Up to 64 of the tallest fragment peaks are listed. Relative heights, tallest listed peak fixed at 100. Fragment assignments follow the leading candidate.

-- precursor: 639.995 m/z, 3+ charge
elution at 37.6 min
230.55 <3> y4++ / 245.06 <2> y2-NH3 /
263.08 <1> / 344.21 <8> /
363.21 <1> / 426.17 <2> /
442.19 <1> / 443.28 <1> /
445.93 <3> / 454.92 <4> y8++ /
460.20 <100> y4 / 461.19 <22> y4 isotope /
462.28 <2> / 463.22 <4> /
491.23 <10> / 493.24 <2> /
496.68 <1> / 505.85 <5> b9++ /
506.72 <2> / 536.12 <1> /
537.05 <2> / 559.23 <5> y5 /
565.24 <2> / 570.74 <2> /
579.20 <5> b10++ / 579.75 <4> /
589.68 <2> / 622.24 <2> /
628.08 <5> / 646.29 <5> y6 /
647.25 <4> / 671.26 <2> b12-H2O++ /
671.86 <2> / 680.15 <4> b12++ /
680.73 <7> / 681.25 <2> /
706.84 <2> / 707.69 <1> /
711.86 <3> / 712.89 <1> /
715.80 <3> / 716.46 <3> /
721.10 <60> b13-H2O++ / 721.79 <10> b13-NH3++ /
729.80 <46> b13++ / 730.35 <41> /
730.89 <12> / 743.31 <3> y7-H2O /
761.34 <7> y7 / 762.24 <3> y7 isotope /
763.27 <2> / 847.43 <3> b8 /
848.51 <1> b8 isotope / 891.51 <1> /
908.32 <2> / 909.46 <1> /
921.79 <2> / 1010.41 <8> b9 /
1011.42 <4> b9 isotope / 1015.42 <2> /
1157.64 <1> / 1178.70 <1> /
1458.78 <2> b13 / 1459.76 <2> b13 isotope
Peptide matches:
1. TEGPHVLLYFDSVPTSR - high, 99%
Modifications: none
Formula: C87H132N22O27
Calculated mass: 1916.9632 Da
Precursor neutral mass: 1916.963 Da

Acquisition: The sample under study is from Homo sapiens. Sample details: material: blood serum; extract: monomeric IgA1 fraction. Proteolysis: trypsin. Measurements were performed with LTQ Orbitrap Velos as the instrument. Low-resolution MS/MS; allow 0.5 m/z on fragment masses.